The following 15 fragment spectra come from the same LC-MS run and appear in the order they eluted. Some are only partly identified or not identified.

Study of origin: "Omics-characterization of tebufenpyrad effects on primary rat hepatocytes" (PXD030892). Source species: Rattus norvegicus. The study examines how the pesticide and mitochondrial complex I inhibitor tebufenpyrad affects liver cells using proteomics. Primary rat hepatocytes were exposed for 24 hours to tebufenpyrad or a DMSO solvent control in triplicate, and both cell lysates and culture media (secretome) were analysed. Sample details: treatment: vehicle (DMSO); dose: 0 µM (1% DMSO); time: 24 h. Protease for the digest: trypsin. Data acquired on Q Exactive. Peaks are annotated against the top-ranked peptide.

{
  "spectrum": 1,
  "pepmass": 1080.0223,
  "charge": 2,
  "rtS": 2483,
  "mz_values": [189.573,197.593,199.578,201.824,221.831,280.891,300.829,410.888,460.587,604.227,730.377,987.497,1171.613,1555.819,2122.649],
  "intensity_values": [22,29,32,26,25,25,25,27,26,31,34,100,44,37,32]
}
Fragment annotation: 730.377: y(7); 987.497: y(9); 1171.613: y(11); 1555.819: y(15)
Best candidate: ISDQC[+57.0215]PSSLAIQENAN[+0.9840]ALAR (less likely, 30%); ISDQC[+57.0215]PSSLAIQEN[+0.9840]ANALAR (less likely, 25%); anything else (about even, 45%)
Localization is not certain.

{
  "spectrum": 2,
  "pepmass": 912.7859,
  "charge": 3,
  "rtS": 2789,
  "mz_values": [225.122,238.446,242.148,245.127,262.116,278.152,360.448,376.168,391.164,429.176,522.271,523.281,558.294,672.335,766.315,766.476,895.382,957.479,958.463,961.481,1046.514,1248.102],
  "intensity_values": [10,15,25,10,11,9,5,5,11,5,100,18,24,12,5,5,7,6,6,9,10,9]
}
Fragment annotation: 558.294: y(6); 672.335: y(7); 957.479: y(9); 242.148: b(2); 225.122: b(2)-NH3
Best candidate: LQTEGDGIYTLNSEKQWVNPAAGDK via the M+2 peak (about even, 55%); anything else (about even, 45%)

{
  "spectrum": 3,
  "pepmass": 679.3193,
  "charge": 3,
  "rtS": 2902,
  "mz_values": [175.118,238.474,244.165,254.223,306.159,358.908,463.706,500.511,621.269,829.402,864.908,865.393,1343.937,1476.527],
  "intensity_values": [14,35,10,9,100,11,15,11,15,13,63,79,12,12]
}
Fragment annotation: 175.118: y(1); 306.159: y(2); 463.706: y(7)(2+); 864.908: b(15)(2+)
Best candidate: FGVRFPAMSDAYDRDMR via the M+2 peak (about even, 60%); anything else (about even, 40%)

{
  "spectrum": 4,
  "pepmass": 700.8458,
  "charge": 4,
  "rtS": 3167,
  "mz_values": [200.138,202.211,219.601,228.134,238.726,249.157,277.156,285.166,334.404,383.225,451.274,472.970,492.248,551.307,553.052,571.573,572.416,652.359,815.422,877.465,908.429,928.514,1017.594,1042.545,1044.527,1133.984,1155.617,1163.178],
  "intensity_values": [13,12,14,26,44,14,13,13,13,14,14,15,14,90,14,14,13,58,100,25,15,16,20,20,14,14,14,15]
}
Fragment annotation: 383.225: y(3); 551.307: y(5); 652.359: y(6); 815.422: y(7); 928.514: y(8); 1042.545: y(9); 1155.617: y(10); 451.274: b(4); 877.465: b(8); 228.134: internal-LN; 277.156: internal-LY; 492.248: internal-NIYT
Best candidate: LTVHPTPMSEDC[+57.0215]LYLNIYTPAHAR via the M+1 peak (highly likely, 90%)
Molecular formula: C124H191N33O37S2
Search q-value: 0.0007

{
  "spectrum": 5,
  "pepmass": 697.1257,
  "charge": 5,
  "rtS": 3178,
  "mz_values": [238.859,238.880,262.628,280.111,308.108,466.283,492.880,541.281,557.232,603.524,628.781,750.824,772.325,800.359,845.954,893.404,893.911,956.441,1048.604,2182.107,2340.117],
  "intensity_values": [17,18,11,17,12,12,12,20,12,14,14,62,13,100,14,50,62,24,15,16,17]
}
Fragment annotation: 541.281: y(5); 956.441: y(9); 628.781: y(11)(2+); 750.824: y(13)(2+); 800.359: y(14)(2+); 893.404: y(15)(2+); 262.628: y(5)-NH3(2+); 893.911: y(15)(2+) 13C
Best candidate: VIYKQNNIC[+57.0215]FDNWWVDEYHTQADHSAAR via the M+1 peak (about even, 55%); anything else (about even, 45%)

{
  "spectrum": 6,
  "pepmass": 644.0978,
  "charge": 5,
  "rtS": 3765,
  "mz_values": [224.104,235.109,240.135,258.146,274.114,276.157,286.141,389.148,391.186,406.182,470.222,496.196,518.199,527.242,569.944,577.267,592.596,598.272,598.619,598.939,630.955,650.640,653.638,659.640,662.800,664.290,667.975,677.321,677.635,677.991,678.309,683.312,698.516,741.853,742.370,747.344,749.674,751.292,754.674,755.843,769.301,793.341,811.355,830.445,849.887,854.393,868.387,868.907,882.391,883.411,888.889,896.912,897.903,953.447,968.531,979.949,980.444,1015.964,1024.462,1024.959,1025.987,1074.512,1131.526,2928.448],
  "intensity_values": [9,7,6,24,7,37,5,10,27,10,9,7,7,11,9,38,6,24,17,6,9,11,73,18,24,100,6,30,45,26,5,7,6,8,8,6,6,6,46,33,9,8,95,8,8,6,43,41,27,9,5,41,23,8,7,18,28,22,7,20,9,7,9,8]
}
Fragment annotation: 276.157: y(2); 391.186: y(3); 577.267: y(4); 664.290: y(5); 811.355: y(6); 406.182: y(6)(2+); 882.391: y(7); 953.447: y(8); 496.196: b(4); 769.301: b(6); 662.800: b(11)(2+); 755.843: b(12)(2+); 868.387: b(14)(2+); 896.912: b(15)(2+); 598.272: b(15)(3+); 659.640: b(17)(3+); 1024.462: b(18)(2+); 683.312: b(18)(3+); 1131.526: b(20)(2+); 754.674: b(20)(3+); 980.444: b(26)(3+); 258.146: y(2)-H2O; 793.341: y(6)-H2O; 751.292: b(6)-H2O; 979.949: b(17)-H2O(2+); 1015.964: b(18)-NH3(2+); 235.109: internal-FS; 286.141: internal-AVD; 470.222: internal-PSAVD; 742.370: internal-PIAHHW; 1024.959: b(18)(2+) 13C
Best candidate: DGWHSWPIAHHWPQGPSAVDAAFSWDEK via the M+2 peak (almost certain, 99%)
Molecular formula: C150H196N40O41
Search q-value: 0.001
Organism: Rattus norvegicus

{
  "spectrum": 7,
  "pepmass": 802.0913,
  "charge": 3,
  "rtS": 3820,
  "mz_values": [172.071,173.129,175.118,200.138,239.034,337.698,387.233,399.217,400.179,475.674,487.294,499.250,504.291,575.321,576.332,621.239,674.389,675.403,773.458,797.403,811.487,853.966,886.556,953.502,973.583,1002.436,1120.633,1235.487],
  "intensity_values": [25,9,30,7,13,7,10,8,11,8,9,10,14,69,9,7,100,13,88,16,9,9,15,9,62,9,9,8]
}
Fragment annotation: 175.118: y(1); 504.291: y(4); 575.321: y(5); 674.389: y(6); 337.698: y(6)(2+); 773.458: y(7); 387.233: y(7)(2+); 886.556: y(8); 973.583: y(9); 487.294: y(9)(2+); 1120.633: y(10); 797.403: y(14)(2+); 953.502: y(17)(2+); 172.071: b(2); 400.179: b(4); 499.250: b(5); 200.138: internal-AK
Best candidate: GNLDVAKLN[+0.9840]GDWFSIVVASNKR (highly likely, 90%)
Molecular formula: C107H170N30O33

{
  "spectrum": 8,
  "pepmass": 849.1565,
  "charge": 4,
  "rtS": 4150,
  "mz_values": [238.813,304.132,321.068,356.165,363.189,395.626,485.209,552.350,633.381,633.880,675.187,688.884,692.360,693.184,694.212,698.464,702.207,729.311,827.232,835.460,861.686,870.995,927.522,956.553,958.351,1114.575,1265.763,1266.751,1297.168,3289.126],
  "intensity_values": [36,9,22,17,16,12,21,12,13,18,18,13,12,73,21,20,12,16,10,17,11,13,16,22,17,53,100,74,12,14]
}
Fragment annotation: 698.464: y(6); 956.553: y(8); 1265.763: y(11); 633.381: y(11)(2+); 835.460: y(14)(2+); 870.995: y(15)(2+); 927.522: y(16)(2+); 321.068: b(2); 693.184: b(6); 958.351: b(9); 688.884: y(12)-NH3(2+); 675.187: b(6)-H2O; 633.880: y(11)(2+) 13C
Best candidate: C[+57.0215]C[+57.0215]AEGDPPAC[+57.0215]YGTVLAEFQPLVEEPKNLVK via the M+2 peak (highly likely, 90%)
Molecular formula: C148H231N37O48S3
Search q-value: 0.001
Organism: Rattus norvegicus

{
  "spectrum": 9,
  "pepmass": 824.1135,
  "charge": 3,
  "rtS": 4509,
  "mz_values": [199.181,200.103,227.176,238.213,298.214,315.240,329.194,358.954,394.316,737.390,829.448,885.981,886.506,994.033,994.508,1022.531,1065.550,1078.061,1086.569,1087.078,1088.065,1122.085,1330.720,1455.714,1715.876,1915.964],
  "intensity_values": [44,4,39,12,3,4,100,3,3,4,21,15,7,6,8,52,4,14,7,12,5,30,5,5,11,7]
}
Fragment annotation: 329.194: y(3); 829.448: y(14)(2+); 885.981: y(15)(2+); 994.033: y(17)(2+); 1022.531: y(18)(2+); 1086.569: y(19)(2+); 1122.085: y(20)(2+); 227.176: b(2); 298.214: b(3); 1078.061: y(19)-NH3(2+); 199.181: a(2); 200.103: internal-AQ; 1087.078: y(19)(2+) 13C
Best candidate: LLAQGSELGLELVFVWNRDPGR via the M+1 peak (highly likely, 90%)
Molecular formula: C112H177N31O32
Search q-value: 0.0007

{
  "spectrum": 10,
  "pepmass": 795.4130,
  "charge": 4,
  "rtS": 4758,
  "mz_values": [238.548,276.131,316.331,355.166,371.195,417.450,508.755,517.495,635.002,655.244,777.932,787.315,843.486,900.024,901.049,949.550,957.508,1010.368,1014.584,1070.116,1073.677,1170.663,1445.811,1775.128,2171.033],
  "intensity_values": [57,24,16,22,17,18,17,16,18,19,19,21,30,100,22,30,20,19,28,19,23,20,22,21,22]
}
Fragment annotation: 1073.677: y(9); 843.486: y(14)(2+); 900.024: y(15)(2+); 949.550: y(16)(2+); 777.932: y(13)-H2O(2+); 371.195: internal-LQE
Best candidate: AMSQDGASQFQEVILQELELSVKKELEK via the M+1 peak (about even, 50%); anything else (about even, 50%)

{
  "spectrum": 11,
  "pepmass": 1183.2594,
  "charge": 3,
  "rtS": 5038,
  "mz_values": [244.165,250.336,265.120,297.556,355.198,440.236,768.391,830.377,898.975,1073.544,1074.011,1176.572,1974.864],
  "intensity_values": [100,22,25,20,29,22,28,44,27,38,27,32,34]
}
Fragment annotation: 244.165: y(2); 1176.572: y(9); 440.236: b(3); 768.391: b(13)(2+); 355.198: y(3)-H2O; 265.120: internal-TY
Best candidate: RPWFAGDKVTYVDFLAYDILDQYHIFEPK via the M+1 peak (about even, 55%); anything else (about even, 45%)

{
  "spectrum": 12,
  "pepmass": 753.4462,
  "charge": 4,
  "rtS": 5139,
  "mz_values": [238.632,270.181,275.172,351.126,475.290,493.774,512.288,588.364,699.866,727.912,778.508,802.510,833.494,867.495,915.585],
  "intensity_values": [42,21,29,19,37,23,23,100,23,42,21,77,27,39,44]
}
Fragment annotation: 275.172: y(3); 475.290: y(5); 588.364: y(6); 802.510: y(8); 915.585: y(9); 727.912: b(13)(2+); 867.495: b(16)-H2O(2+)
Best candidate: LALRNPDKNVVFSPLSISAALTILSLGAK via the M+2 peak (about even, 60%); anything else (about even, 40%)

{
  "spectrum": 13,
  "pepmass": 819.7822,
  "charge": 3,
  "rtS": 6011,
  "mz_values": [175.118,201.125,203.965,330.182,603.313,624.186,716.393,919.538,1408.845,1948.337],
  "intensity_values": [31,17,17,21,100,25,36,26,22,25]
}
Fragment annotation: 175.118: y(1); 603.313: y(5); 716.393: y(6); 330.182: b(3); 919.538: b(9)-H2O
Best candidate: MVVANPILVQADIDFLLGELER via the M+2 peak (about even, 60%); anything else (about even, 40%)

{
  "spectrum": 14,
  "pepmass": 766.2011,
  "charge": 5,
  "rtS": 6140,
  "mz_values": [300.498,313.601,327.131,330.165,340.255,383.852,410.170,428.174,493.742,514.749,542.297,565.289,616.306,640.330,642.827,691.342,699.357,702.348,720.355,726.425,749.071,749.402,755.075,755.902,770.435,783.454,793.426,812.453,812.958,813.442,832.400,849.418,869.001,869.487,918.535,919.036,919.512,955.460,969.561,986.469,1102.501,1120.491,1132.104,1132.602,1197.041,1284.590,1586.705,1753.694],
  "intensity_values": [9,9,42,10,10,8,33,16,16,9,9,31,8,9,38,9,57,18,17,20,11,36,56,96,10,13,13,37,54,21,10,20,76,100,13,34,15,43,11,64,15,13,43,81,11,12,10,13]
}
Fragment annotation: 565.289: y(4); 702.348: y(5); 849.418: y(6); 986.469: y(7); 493.742: y(7)(2+); 642.827: y(10)(2+); 699.357: y(11)(2+); 755.902: y(12)(2+); 812.453: y(13)(2+); 869.001: y(14)(2+); 918.535: y(15)(2+); 1132.104: y(19)(2+); 755.075: y(19)(3+); 832.400: y(6)-NH3; 1102.501: b(10)-H2O; 327.131: internal-PDN; 330.165: internal-LSE; 640.330: internal-PDNTVL; 812.958: y(13)(2+) 13C; 919.036: y(15)(2+) 13C; 1132.602: y(19)(2+) 13C
Best candidate: EATEGKIEDFLSELPDNTVLLLLNAIHFHGFWR via the M+2 peak (highly likely, 85%); anything else (less likely, 15%)
Molecular formula: C177H266N44O51
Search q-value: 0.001
Organism: Rattus norvegicus

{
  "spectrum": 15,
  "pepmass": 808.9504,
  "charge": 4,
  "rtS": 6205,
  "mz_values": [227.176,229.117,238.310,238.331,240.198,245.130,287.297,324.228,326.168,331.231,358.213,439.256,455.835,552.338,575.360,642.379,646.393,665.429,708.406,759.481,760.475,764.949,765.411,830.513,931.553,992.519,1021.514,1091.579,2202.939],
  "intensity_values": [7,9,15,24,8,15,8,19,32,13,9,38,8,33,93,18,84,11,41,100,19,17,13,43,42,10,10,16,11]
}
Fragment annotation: 331.231: y(3); 575.360: y(5); 646.393: y(6); 759.481: y(7); 830.513: y(8); 931.553: y(9); 229.117: b(2); 326.168: b(3); 439.256: b(4); 552.338: b(5); 665.429: b(6); 227.176: internal-LI; 245.130: internal-PF; 324.228: internal-PLI; 358.213: internal-PFL
Best candidate: LDPLIIAFDRPFLMIISDTETAIAPFLAK via the M+1 peak (highly likely, 90%)
Molecular formula: C153H243N33O41S
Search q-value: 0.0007
Organism: Rattus norvegicus